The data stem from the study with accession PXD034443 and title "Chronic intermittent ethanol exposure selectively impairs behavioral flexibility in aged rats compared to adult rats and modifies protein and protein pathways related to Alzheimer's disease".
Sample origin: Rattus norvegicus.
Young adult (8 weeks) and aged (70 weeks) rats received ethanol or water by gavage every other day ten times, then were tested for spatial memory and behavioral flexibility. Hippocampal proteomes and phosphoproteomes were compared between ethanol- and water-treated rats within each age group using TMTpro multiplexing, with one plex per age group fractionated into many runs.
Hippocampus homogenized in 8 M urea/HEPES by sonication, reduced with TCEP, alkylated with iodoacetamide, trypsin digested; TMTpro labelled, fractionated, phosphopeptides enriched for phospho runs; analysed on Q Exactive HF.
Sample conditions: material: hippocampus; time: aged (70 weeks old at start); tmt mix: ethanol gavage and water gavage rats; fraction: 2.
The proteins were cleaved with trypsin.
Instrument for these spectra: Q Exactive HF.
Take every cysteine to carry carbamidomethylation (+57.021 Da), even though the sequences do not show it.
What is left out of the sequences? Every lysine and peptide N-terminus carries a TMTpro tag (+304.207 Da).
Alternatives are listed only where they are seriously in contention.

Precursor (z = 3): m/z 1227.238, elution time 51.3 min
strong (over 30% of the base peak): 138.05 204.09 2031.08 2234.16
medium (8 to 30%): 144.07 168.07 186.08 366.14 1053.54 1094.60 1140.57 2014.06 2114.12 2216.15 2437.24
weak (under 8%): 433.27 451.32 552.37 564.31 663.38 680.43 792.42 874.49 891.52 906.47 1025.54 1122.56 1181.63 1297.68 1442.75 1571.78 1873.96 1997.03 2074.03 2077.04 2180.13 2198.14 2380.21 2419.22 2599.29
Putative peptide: unidentified
Neutral mass: 3678.692 Da